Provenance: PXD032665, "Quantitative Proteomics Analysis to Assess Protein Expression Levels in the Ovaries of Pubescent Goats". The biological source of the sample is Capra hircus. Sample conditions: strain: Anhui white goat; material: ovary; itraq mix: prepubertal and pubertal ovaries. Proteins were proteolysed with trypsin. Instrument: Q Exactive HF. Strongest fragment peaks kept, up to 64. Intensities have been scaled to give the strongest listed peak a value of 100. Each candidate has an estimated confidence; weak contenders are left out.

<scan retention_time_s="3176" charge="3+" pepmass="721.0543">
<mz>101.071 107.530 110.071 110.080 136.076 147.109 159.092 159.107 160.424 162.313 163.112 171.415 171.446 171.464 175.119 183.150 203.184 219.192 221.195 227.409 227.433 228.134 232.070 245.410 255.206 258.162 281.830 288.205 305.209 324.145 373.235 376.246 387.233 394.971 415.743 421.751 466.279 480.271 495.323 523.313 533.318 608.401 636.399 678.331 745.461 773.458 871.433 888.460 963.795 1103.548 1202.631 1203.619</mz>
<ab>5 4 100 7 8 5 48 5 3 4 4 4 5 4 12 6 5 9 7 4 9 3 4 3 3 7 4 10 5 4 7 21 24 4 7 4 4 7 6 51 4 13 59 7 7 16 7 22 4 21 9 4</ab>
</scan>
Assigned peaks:
175.12,y1
288.21,y2
678.33,y5
888.46,y7
1103.55,y9
1202.63,y10
376.25,b1
523.31,b2
636.40,b3
773.46,b4
387.23,b4^2
480.27,b5^2
871.43,y7-NH3
495.32,a2
608.40,a3
745.46,a4
324.15,internal HW
101.07,imm Q
110.07,imm H
159.09,imm W
Proposed peptide: (itraq8)-AFIHWVSQPLTC(cam)EIR
Conf.: 99%
Also possible: none
PTMs: an iTRAQ 8-plex tag on the N-terminus and carbamidomethylation on C12; Matched intensity: 74%; Precursor neutral mass: 2160.141 Da; Order taken from the database: S7-Q8, P9-L10, T11-E13